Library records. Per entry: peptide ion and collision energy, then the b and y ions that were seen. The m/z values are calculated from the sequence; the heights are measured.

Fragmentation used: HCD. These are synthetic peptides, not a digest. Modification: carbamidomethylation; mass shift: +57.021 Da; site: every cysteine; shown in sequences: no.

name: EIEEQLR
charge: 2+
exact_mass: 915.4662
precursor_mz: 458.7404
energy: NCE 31
mass: [175.119, 243.134, 288.203, 416.262, 545.304, 674.347, 787.431]
ab: [330, 70, 250, 340, 520, 1000, 30]
assignment: ["y1", "b2", "y2", "y3", "y4", "y5", "y6"]

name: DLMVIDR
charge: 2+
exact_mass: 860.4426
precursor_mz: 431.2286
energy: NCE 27
mass: [175.119, 229.118, 290.146, 317.173, 360.159, 403.230, 459.227, 502.298, 633.339]
ab: [180, 490, 60, 50, 120, 460, 20, 730, 1000]
assignment: ["y1", "b2", "y2", "y5(2+)", "b3", "y3", "b4", "y4", "y5"]

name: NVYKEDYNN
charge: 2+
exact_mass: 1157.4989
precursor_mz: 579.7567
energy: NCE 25
mass: [133.061, 214.119, 247.104, 377.182, 410.167, 513.730, 522.735, 525.194, 634.320, 654.237, 749.346, 782.332, 912.410, 945.395, 1026.453, 1044.463]
ab: [280, 400, 100, 60, 20, 20, 30, 10, 10, 10, 50, 130, 140, 1000, 160, 20]
assignment: ["y1", "b2", "y2", "b3", "y3", "b8(2+)", "y8(2+)", "y4", "b5", "y5", "b6", "y6", "b7", "y7", "b8", "y8"]

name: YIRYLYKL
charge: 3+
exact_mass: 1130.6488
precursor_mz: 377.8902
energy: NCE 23
mass: [132.102, 217.132, 260.197, 277.155, 423.260, 428.258, 433.256, 484.800, 536.344, 596.319, 699.408, 709.403, 855.509, 872.466]
ab: [90, 30, 90, 30, 180, 630, 80, 1000, 30, 190, 20, 340, 20, 50]
assignment: ["y1", "b3(2+)", "y2", "b2", "y3", "y6(2+)", "b3", "y7(2+)", "y4", "b4", "y5", "b5", "y6", "b6"]